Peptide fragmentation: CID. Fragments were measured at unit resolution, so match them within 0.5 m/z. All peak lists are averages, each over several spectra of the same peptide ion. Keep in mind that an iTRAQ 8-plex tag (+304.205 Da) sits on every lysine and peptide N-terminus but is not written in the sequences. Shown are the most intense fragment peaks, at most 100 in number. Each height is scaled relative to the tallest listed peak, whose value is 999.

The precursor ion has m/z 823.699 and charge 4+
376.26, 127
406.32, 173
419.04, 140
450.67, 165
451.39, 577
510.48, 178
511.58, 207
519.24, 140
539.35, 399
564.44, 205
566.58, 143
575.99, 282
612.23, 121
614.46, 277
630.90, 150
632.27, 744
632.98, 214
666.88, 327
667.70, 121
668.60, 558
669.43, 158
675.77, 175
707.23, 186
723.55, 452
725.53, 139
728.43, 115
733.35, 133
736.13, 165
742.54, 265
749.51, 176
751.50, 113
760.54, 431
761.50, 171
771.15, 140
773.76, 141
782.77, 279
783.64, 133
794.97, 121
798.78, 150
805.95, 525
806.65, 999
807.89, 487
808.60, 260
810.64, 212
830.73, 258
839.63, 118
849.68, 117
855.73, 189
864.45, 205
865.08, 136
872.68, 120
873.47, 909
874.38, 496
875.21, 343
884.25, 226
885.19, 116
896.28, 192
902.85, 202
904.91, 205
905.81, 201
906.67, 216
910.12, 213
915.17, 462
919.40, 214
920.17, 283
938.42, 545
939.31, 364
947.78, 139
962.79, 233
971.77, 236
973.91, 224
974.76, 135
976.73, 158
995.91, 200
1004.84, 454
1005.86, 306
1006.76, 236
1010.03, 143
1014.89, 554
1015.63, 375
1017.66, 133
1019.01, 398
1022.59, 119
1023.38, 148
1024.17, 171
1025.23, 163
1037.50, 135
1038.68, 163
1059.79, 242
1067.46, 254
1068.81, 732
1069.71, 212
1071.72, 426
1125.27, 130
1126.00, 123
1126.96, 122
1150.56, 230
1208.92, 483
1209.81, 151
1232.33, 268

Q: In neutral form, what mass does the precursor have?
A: From (m/z − 1.00728) × 4 we get 3290.767 Da.

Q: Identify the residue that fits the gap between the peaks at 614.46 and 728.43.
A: Difference 113.97, in line with asparagine (N) (residue mass 114.04).

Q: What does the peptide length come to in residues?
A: A total of 24 residues.

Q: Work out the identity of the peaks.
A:
mz,ion
451.39,y1 +K
614.46,y2 +Y
728.43,y3 +N
864.45,y12^2
915.17,y13^2 +T
971.77,y14^2 +I
1014.89,y15^2 +S
1071.72,y16^2 +L
376.26,b1 +A
539.35,b2 +Y
749.51,b4 +PL
1022.59,b7 +ADS
1150.56,b8 +Q
839.63,b13^2
1019.01,b16^2 +MDL
1068.81,b17^2 +V
1232.33,b20^2 +QQA
962.79,b15^2 or y14-18^2

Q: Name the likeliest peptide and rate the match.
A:
1. AYPLADSQLSITIMDLVQQATNYK, 0.99

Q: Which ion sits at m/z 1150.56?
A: The ion b8 gives the peak at m/z 1150.56; it corresponds to the first 8 residues (AYPLADSQ), charge 1+.

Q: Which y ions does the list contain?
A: y1, y2, y3, y12, y13, y14, y15 and y16.